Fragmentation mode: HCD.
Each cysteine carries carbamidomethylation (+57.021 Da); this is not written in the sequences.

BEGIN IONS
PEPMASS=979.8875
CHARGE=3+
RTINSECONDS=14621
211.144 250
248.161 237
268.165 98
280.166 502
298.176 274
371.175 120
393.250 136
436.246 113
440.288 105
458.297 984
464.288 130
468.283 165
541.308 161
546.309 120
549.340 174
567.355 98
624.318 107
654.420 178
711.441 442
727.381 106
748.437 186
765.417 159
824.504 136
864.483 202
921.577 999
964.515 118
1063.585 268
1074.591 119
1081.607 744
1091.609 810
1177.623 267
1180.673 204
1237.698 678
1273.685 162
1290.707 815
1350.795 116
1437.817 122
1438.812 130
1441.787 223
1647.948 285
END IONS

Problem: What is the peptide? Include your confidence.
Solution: AQPPLQLSEVNIPLSLGVCPLGPVPLTK (0.99)

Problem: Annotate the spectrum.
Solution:
211.144 → internal PL
248.161 → y2
268.165 → internal PLG
280.166 → internal PLS-H2O
298.176 → internal PLS
371.175 → internal CPL
440.288 → y4-H2O
458.297 → y4
464.288 → internal PLGPV
468.283 → internal PLSLG
541.308 → y10++
549.340 → internal PPLQL
567.355 → internal PLSLGV
654.420 → y6
711.441 → y7
748.437 → b7
921.577 → y9
964.515 → b9
1063.585 → b10
1081.607 → y10
1177.623 → b11
1180.673 → y11
1237.698 → y12
1273.685 → b12-NH3
1290.707 → b12
1437.817 → y14
1438.812 → y14 isotope
1647.948 → y16

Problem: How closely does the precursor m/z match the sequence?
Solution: Referenced to the computed m/z of 979.8876, the error is -0.1 ppm.

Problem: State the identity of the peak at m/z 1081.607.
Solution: m/z: 1081.607 | Ion: y10 | Description: the last 10 residues (CPLGPVPLTK), charge 1+